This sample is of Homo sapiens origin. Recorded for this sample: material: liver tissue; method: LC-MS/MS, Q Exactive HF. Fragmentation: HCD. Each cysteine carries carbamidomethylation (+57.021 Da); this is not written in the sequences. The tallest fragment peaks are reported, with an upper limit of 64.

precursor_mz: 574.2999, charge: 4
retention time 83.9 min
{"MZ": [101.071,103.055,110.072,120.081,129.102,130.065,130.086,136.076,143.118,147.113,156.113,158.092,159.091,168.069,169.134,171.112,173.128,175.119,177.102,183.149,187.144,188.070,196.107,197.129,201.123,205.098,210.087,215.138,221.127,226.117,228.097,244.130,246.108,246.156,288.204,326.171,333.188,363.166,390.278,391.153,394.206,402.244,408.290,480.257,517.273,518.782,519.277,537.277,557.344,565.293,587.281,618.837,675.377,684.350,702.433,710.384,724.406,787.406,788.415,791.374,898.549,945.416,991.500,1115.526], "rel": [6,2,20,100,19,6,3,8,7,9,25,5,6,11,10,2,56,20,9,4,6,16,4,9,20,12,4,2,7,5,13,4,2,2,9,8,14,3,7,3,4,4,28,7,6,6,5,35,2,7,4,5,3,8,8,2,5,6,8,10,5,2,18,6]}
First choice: SLAGFDKPILHGLCTFGFSAR
Certainty: 99%
Modified residues: only the fixed ones
Share of listed intensity explained: 52%
Backbone bonds with an ion: 11 of 20
Source protein: Peroxisomal multifunctional enzyme type 2 (HSD17B4, P51659)
Residues: 522-542
Species: Homo sapiens
Neutral mass: 2293.170 Da
Ions assigned:
- H immonium, 110.072
- F immonium, 120.081
- internal GL-CO, 143.118
- y1-NH3, 158.092
- internal GL, 171.112
- a2, 173.128
- y1, 175.119
- internal GF-CO, 177.102
- b2, 201.123
- internal GF, 205.098
- internal DK, 244.130
- y2, 246.156
- y3, 333.188
- internal GFSA, 363.166
- y4, 480.257
- y5-H2O, 519.277
- y5, 537.277
- b12 2+, 618.837
- b13 2+, 675.377
- y6, 684.350
- y14 2+, 788.415
- y8, 945.416
- y10, 1115.526